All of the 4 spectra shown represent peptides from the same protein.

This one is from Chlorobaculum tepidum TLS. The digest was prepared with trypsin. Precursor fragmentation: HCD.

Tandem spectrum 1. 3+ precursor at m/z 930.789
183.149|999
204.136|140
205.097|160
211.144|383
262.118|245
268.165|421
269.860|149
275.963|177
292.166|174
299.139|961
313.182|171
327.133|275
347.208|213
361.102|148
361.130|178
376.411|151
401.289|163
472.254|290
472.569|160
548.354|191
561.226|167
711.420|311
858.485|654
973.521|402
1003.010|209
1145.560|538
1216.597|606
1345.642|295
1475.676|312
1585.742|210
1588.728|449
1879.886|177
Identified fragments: 401.289 y3 | 548.354 y4 | 711.420 y5 | 858.485 y6 | 973.521 y7 | 1145.560 y9 | 1216.597 y10 | 1345.642 y11 | 1588.728 y13 | 1879.886 y15 | 327.133 b2 | 299.139 a2 | 183.149 int(PL-CO) | 205.097 int(GF) | 211.144 int(PL) | 262.118 int(GFG) | 268.165 int(PLG) | 292.166 int(YK) | 472.254 int(PLGFG)
Leading candidate: YYPLGFGIYKNEEAGDDFYFLIR 99%

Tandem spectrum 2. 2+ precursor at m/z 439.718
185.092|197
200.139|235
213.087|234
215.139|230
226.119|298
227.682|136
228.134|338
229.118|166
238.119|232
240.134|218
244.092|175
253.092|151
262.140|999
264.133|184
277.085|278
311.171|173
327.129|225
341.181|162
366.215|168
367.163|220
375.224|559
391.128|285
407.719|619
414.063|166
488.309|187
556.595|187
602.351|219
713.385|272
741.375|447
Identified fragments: 262.140 y2 | 375.224 y3 | 488.309 y4 | 602.351 y5 | 277.085 b2 | 391.128 b3 | 713.385 y6-H2O | 213.087 b2-CH4SO | 327.129 b3-CH4SO | 407.719 p-CH4SO^2
Leading candidate: M[Oxidation]ENILDK 99%

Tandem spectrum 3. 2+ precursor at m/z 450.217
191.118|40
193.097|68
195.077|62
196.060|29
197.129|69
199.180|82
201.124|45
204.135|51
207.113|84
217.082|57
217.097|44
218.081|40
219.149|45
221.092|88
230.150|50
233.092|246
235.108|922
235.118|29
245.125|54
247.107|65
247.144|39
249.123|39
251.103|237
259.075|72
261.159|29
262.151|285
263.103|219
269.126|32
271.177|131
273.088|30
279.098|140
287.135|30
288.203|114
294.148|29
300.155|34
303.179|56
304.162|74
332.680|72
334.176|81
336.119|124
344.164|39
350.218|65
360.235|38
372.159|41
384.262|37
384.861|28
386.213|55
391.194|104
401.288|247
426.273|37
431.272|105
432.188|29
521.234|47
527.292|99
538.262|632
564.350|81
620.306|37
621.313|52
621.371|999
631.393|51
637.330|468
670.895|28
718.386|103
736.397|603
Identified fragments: 262.151 y2 | 391.194 y3 | 538.262 y4 | 637.330 y5 | 263.103 b2 | 245.125 y2-NH3 | 521.234 y4-NH3 | 620.306 y5-NH3 | 344.164 b3-H2O | 235.108 a2 | 334.176 a3
Leading candidate: DFVFESR 98%
Probable second peptide in the scan: YDGYLLR (2+, m/z 450.24): 279.098 b2 | 288.203 y2 | 336.119 b3 | 401.288 y3 | 564.350 y4 | 621.371 y5 | 736.397 y6

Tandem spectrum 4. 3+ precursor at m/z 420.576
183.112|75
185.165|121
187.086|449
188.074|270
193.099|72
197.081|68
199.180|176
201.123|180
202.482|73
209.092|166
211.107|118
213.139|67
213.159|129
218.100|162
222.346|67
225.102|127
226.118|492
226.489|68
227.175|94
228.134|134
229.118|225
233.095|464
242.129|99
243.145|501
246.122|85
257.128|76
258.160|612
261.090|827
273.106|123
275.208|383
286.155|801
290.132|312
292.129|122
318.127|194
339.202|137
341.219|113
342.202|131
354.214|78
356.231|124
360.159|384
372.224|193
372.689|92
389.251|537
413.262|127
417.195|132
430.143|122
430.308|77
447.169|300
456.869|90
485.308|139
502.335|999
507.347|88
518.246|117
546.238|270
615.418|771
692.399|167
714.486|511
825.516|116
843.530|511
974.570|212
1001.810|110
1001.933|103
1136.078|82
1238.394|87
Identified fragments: 275.208 y2 | 389.251 y3 | 502.335 y4 | 615.418 y5 | 714.486 y6 | 843.530 y7 | 974.570 y8 | 286.155 b2 | 417.195 b3 | 546.238 b4 | 372.224 y3-NH3 | 485.308 y4-NH3 | 825.516 y7-H2O | 413.262 y7-H2O^2 | 258.160 a2 | 518.246 a4 | 185.165 int(VI-CO) | 199.180 int(IL-CO) | 201.123 int(EV-CO) | 211.107 int(EV-H2O) | 213.159 int(VI) | 227.175 int(IL) | 228.134 int(LN) | 229.118 int(EV) | 233.095 int(ME-CO) | 243.145 int(NK) | 261.090 int(ME) | 290.132 int(WM-CO) | 318.127 int(WM) | 341.219 int(ILN) | 342.202 int(EVI) | 356.231 int(LNK) | 360.159 int(MEV) | 447.169 int(WME)
Leading candidate: VWMEVILNKK 99%

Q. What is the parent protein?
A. Lipoprotein, putative (CT0872, Q8KE20).

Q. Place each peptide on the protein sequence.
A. MENILDK (1-7), YYPLGFGIYKNEEAGDDFYFLIR (113-135), VWMEVILNKK (168-177), DFVFESR (205-211).

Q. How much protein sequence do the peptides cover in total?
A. The sequence coverage is 47 of 256 residues, equal to 18%.